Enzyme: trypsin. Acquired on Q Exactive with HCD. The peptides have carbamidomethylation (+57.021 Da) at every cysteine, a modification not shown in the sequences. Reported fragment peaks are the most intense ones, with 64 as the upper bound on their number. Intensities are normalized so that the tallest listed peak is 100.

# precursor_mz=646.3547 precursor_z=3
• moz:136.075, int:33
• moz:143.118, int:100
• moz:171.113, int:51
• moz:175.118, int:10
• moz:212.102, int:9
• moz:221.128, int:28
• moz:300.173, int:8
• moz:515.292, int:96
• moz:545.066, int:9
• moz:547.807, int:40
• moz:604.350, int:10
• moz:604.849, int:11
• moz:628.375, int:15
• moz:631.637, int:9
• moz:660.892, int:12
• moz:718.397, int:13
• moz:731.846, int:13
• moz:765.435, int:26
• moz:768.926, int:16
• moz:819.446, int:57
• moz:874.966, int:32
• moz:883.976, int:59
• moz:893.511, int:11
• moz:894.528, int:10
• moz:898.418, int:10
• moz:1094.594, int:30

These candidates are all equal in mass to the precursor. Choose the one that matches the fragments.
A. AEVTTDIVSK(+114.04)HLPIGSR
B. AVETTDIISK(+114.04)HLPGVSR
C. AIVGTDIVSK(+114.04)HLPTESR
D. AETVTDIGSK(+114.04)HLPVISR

B fits best. Matched b and y ions by option: 6 for A, 13 for B, 1 for C and 5 for D.

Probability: 99%
Ions assigned:
  175.118 y_1
  515.292 y_5
  628.375 y_6
  765.435 y_7
  1094.594 y_9
  547.807 y_9²⁺
  604.350 y_10²⁺
  660.892 y_11²⁺
  718.397 y_12²⁺
  768.926 y_13²⁺
  819.446 y_14²⁺
  883.976 y_15²⁺
  171.113 b_2
  874.966 y_15-H2O²⁺
  143.118 a_2
  604.849 y_10²⁺ iso1